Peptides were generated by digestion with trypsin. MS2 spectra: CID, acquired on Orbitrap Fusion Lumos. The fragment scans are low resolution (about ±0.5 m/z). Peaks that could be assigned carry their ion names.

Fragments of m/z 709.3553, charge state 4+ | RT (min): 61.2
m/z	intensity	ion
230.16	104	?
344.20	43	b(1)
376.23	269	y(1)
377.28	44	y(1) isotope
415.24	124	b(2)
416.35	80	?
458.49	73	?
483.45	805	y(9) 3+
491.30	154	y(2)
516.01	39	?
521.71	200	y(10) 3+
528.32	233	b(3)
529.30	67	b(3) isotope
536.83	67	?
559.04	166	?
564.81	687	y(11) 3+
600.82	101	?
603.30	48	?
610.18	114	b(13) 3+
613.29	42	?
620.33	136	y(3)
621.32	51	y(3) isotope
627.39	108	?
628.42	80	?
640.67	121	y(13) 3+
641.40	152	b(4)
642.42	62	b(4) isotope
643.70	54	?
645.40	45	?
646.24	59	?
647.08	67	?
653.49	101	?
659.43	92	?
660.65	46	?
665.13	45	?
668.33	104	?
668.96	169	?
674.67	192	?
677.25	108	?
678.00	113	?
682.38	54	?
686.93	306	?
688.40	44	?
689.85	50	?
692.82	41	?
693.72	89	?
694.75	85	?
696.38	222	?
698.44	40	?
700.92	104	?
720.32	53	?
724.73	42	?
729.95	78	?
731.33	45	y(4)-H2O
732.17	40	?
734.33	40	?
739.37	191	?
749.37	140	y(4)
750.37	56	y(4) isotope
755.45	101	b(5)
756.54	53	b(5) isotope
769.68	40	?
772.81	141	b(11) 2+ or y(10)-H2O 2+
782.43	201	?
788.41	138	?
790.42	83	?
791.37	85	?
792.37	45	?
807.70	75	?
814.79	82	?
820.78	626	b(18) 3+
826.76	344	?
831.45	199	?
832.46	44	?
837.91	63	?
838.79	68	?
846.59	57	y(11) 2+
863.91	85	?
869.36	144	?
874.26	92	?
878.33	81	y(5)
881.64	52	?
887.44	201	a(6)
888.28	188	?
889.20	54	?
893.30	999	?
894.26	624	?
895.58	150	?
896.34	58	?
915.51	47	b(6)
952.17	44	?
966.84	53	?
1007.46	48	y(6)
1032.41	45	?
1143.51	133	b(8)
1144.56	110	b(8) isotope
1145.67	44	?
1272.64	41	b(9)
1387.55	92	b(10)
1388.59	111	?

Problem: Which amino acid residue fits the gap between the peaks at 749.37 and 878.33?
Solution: The two peaks differ by 128.96; this matches glutamate (E), residue mass 129.04.

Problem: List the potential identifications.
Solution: [TMT6plex]-NAIINC[Carbamidomethyl]LDEDRQREEEEDK[TMT6plex], 99%